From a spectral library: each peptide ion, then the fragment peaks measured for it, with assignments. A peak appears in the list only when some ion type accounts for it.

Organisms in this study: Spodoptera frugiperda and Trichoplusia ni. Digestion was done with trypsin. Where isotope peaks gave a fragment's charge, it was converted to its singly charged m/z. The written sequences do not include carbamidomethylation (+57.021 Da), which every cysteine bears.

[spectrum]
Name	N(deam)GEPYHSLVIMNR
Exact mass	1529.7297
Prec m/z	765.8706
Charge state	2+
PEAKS
136.076: 22 = immonium Y; 173.056: 6 = b2; 175.119: 5 = y1; 225.098: 4 = int HS; 227.103: 4 = int EP
233.128: 10 = int PY-CO; 261.125: 4 = int PY; 272.138: 4 = y2-NH3; 289.162: 4 = y2; 302.098: 9 = b3
398.184: 10 = int PYH; 399.149: 3 = b4; 420.205: 9 = y3; 476.265: 9 = y8-H2O^2+; 533.285: 11 = y4
566.802: 5 = y9^2+; 632.353: 19 = y5; 745.442: 31 = y6; 832.472: 100 = y7; 881.390: 3 = b8-H2O
969.536: 85 = y8; 998.450: 4 = b9; 1132.592: 23 = y9; 1211.642: 9 = y10-H2O; 1229.650: 72 = y10
1530.729: 84 = prec
Confidence: good, 90%

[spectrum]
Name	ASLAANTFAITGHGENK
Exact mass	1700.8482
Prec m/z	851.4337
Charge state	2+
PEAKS
254.150: 100 = b3-H2O; 272.160: 35 = b3; 315.202: 15 = a4; 325.184: 16 = b4-H2O; 343.200: 53 = b4
447.222: 20 = y4; 584.282: 18 = y5; 641.304: 51 = y6; 855.423: 39 = y8; 926.466: 70 = y9
1073.528: 76 = y10; 1174.593: 44 = y11; 1288.623: 79 = y12; 1359.642: 43 = y13
Confidence: firm, 99%

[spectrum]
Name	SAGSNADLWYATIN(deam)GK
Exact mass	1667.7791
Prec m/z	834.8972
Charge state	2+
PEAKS
129.102: 18 = y1-H2O; 131.081: 14 = a2; 147.112: 11 = y1; 159.076: 12 = b2; 159.092: 14 = immonium W
187.107: 11 = y2-NH3; 204.135: 42 = y2; 216.097: 10 = b3; 319.161: 100 = y3; 400.148: 12 = b5-NH3
432.246: 36 = y4; 533.296: 40 = y5; 604.329: 50 = y6; 767.394: 55 = y7; 935.458: 11 = y8-H2O
953.475: 58 = y8; 1066.551: 16 = y9; 1181.584: 17 = y10; 1235.594: 12 = y11-NH3
Confidence: firm, 99%